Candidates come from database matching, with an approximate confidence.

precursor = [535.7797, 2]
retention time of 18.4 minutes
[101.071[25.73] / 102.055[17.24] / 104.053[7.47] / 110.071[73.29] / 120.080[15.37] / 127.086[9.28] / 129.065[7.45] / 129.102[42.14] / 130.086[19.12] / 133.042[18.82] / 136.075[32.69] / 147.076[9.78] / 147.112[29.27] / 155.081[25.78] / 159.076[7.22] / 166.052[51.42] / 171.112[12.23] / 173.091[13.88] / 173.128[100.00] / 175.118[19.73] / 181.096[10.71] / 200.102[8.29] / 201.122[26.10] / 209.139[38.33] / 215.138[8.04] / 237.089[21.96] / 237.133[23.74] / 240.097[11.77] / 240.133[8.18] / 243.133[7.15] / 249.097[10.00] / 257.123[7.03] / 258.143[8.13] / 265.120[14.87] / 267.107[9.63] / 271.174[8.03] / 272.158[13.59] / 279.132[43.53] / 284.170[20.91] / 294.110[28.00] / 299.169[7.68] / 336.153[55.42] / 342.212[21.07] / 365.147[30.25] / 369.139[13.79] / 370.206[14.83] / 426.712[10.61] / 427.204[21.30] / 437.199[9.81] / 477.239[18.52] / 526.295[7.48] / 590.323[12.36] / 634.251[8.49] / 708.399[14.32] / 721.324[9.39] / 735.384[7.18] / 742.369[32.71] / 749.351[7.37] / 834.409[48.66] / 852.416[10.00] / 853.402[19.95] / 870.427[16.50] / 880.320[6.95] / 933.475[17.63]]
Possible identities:
  SLQSELEHK, probability 0.99
Error: +4.2 ppm; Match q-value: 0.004; Source protein: Intraflagellar transport protein 74 homolog (LOC116293061, A0A6P8HMR9); Location: 216-224; Order not shown by the fragments: S1-L2, S4-E5, L6-E7
Matched peaks: imm Q 101.071 | imm E 102.055 | imm H 110.071 | y1-H2O 129.102 | y1-NH3 130.086 | y1 147.112 | a2 173.128 | b2 201.122 | y2 284.170 | y7-H2O^2 426.712 | y7-NH3^2 427.204 | y4 526.295 | y6 742.369 | y7-H2O 852.416 | y7-NH3 853.402 | y7 870.427

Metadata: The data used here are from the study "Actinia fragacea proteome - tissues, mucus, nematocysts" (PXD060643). In terms of species, the sample is from Actinia fragacea. Conditions of this sample: extract: SDT buffer protein extract, trypsin digest. The protein sample was treated with trypsin for digestion. Analysis was carried out on Q Exactive HF.